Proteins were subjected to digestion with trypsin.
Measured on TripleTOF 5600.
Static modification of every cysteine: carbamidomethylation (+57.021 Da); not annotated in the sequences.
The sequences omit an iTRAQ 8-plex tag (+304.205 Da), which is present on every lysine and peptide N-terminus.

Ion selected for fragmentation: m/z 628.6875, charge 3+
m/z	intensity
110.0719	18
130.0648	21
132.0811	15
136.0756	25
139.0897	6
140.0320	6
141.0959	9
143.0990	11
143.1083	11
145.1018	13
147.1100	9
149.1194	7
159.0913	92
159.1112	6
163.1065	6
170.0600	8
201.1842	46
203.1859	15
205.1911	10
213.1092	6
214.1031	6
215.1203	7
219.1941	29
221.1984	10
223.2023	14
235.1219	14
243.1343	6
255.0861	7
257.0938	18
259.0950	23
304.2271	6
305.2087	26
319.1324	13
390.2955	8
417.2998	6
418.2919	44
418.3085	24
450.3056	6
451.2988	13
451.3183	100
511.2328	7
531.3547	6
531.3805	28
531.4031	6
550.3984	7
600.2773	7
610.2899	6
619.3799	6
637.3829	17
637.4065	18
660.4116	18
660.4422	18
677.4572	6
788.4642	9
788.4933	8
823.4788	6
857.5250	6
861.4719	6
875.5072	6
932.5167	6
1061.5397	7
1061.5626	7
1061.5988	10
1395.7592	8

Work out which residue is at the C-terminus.
Lysine, written K.

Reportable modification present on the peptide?
No modification to report.

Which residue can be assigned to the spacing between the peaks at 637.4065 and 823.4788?
The residue mass of tryptophan (W) is 186.0793, which matches the gap of 186.0723.

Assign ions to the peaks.
y1 at 451.32, imm. W at 159.09, b1 at 418.29, b2 at 531.38, y2 at 637.41, b3 at 660.41, b4 at 788.49, a1 at 390.30, b7 at 1061.56, y3 at 823.48, b5 at 875.51

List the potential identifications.
#1 ILEQSGEWWK (0.99)

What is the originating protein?
Tyrosine-protein kinase (LCK, A0ABI8AM55), residues 101 to 110.

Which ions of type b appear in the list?
b1, b2, b3, b4, b5 and b7.